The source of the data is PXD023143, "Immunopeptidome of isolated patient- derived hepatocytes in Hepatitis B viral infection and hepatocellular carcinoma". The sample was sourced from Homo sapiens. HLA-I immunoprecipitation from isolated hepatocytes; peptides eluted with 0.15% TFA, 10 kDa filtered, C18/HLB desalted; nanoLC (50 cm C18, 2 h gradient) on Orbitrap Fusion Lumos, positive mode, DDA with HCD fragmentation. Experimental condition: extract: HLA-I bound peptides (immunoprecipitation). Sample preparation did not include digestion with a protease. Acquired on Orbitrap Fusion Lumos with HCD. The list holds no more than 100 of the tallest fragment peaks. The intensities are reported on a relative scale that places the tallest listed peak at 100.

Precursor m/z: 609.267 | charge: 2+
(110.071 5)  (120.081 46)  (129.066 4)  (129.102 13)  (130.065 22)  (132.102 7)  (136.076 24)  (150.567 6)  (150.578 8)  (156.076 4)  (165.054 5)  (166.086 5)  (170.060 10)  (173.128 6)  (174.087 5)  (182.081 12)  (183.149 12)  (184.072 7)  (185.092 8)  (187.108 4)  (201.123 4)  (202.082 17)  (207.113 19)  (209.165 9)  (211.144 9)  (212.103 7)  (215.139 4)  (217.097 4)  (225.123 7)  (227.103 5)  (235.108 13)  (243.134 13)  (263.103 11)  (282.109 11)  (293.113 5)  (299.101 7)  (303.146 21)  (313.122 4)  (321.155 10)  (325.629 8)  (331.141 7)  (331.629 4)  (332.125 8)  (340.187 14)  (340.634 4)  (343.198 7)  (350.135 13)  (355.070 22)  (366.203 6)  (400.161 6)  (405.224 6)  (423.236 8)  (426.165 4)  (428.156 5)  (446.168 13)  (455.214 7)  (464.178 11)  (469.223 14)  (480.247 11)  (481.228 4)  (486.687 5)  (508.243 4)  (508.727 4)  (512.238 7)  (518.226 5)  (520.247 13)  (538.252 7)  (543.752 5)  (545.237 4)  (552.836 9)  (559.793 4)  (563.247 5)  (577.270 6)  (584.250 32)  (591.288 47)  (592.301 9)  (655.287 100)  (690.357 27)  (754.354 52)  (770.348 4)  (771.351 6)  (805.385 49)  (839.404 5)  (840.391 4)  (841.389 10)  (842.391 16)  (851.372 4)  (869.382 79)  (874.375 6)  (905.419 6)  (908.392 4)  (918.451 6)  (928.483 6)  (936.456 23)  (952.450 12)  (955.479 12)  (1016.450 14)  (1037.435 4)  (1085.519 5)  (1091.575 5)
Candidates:
* GGSFDVADRM(ox)F - confident, 99%
Modifications: oxidation on M10
Formula: C52H76N14O18S
Share of listed intensity explained: 51%
Bond coverage: 8 of 10
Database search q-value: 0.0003
Neutral mass: 1216.519 Da
Residues whose order the peaks leave open: G1-S3
Identified fragments:
  655.287 y_5
  869.382 y_7
  754.354 y_6
  805.385 y_7-CH4SO
  591.288 y_5-CH4SO
  120.081 immonium F
  584.250 y_4
  690.357 y_6-CH4SO
  202.082 b_3
  1016.450 y_8
  469.223 y_3
  350.135 internal-SFD
  446.168 b_5-H2O
  520.247 y_4-CH4SO
  952.450 y_8-CH4SO
  464.178 b_5
  332.125 internal-SFD-H2O
  331.141 b_4-H2O
  184.072 b_3-H2O
  905.419 b_9
  405.224 y_3-CH4SO
  577.270 p-CH4SO(2+)
  563.247 b_6
  174.087 a_3
  166.086 y_1
  313.122 y_2
  545.237 b_6-H2O
  508.727 y_8(2+)
  851.372 y_7-H2O